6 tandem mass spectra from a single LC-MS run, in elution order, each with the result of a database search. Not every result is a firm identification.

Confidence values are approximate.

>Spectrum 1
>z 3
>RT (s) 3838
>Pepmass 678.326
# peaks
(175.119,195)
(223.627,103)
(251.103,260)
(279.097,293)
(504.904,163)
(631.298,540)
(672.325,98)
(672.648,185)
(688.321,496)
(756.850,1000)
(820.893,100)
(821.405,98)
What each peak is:
mz,ion
175.12,y1
223.63,y3^2+
631.30,y11^2+
688.32,y12^2+
756.85,y13^2+
820.89,y14^2+
279.10,b2
251.10,a2
Potential peptides:
1. DYLKHNPSNPSFADRDR via the M+1 peak (confidence 90%)

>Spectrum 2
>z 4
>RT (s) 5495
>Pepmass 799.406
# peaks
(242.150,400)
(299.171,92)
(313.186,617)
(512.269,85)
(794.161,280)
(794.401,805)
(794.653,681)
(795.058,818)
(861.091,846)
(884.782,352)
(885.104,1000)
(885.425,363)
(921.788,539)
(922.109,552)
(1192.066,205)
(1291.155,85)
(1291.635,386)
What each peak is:
mz,ion
512.27,y9^2+
1192.07,y22^2+
795.06,y22^3+
1291.16,y24^2+
861.09,y24^3+
884.78,y25^3+
242.15,b2
313.19,b3
794.16,precursor-18^4+
794.40,precursor-17^4+
299.17,internal AVQ
794.65,precursor-17^4+ 13C
Potential peptides:
1. QLAVQAPTPQAHAARPDASEEPQHAVLAC[Carbamidomethyl]K via the M+3 peak (confidence 55%)
2. something else (confidence 45%)

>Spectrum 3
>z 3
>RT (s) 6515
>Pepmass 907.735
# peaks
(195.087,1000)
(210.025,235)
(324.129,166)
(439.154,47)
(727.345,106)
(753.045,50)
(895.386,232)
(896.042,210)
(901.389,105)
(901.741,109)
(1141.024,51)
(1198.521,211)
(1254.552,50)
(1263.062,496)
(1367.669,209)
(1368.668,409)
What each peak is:
mz,ion
1141.02,y19^2+
1198.52,y20^2+
1263.06,y21^2+
195.09,b2
324.13,b3
439.15,b4
1254.55,y21-17^2+
901.39,precursor-17^3+
Potential peptides:
1. GHEDYQEINGERHDFSDLTEAEK via the M+2 peak (confidence 60%)
2. something else (confidence 40%)

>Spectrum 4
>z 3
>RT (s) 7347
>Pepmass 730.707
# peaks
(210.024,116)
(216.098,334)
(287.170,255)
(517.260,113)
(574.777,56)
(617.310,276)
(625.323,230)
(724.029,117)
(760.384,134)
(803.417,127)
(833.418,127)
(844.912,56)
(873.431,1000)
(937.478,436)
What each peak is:
mz,ion
517.26,y9^2+
574.78,y10^2+
844.91,y16^2+
873.43,y17^2+
937.48,y18^2+
216.10,b3
724.03,precursor-18^3+
Potential peptides:
1. TGGVKGGLGLAEDRAEASIAC[Carbamidomethyl]R via the M+2 peak (confidence 90%)

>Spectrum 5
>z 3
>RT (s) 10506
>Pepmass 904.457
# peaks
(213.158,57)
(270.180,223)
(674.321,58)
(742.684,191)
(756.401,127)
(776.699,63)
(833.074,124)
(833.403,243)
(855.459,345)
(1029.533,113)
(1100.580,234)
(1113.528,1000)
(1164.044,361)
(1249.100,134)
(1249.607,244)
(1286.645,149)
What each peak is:
mz,ion
1113.53,y19^2+
1164.04,y20^2+
1249.10,y22^2+
213.16,b2
270.18,b3
756.40,b15^2+
1249.61,y22^2+ 13C
Potential peptides:
1. LVGITPAMKEGSDLVDFSERYPER via the M+2 peak (confidence 60%)
2. something else (confidence 40%)

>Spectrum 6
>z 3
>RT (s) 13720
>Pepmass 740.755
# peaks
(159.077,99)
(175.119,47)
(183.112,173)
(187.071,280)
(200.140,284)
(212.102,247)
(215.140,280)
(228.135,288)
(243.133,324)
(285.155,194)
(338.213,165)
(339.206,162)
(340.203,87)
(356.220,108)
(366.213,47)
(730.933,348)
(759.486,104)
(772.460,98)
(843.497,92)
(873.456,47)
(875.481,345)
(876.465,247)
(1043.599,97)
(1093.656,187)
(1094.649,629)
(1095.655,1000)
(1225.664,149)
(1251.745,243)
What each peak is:
mz,ion
175.12,y1
759.49,y6
1225.66,y10
875.48,y15^2+
243.13,b2
356.22,b3
338.21,b3-18
215.14,a2
Potential peptides:
1. ELLLPNLSISYTDPIKFVR via the M+2 peak (confidence 90%)

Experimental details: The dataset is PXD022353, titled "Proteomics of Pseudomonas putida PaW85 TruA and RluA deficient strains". Taxonomy: Pseudomonas putida KT2440. Conditions of this sample: strain: PaW85 (KT2440 isogenic); material: whole cells; genotype: wild type; medium: M9 glucose + casamino acids; time: mid-log phase. Protease: trypsin. What were the spectra measured on? LTQ Orbitrap XL.